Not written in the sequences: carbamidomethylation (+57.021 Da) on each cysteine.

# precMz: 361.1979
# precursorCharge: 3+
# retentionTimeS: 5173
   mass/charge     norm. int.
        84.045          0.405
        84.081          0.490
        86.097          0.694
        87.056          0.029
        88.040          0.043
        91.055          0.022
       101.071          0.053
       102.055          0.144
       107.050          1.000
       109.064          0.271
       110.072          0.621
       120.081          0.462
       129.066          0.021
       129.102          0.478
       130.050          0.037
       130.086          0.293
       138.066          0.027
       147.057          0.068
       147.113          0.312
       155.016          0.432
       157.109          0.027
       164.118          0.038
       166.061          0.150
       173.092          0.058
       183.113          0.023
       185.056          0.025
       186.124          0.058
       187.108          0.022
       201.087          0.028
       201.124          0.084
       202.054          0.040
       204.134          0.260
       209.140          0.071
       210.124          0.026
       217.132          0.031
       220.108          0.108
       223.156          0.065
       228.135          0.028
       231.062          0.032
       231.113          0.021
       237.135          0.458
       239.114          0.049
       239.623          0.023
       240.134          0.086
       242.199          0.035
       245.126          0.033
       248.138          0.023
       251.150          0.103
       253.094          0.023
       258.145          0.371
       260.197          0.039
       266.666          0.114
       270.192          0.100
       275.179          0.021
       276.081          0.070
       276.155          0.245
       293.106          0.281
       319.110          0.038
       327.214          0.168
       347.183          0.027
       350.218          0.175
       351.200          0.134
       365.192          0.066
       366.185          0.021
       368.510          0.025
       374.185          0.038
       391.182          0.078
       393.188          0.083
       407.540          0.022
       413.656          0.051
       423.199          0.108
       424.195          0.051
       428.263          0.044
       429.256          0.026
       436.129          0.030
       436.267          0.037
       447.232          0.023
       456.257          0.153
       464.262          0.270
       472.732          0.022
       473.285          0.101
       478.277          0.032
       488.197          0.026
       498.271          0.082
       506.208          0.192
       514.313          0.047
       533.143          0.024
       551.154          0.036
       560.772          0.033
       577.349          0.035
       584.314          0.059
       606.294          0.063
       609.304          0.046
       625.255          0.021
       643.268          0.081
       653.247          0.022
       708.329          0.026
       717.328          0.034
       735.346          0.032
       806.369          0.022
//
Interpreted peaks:
ion	m/z
y1	147.113
y2	204.134
y3	351.200
y4	498.271
b2	270.192
b3	327.214
b4	456.257
b5	584.314
y1-18	129.102
y1-17	130.086
y2-18	186.124
y2-17	187.108
y5-17	609.304
a2	242.199
a4	428.263
immonium E-18	84.045
immonium K-17	84.081
immonium L/I	86.097
immonium Q	101.071
immonium E	102.055
immonium F	120.081
Putative IDs:
* RLGEQFFGK - 99%
Mods: none | Chemical formula: C50H76N14O13 | Theoretical neutral mass: 1080.5716 Da | Error: +0.2 ppm | Explained intensity: 38% | Cleavages seen: 7 of 8 | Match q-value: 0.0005 | Observed mass: 1080.572 Da | Residues whose order the peaks leave open: R1-L2

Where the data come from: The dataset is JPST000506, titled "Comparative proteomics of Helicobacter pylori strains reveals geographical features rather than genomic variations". Experimental condition: organism: Helicobacter pylori. Protease used: trypsin.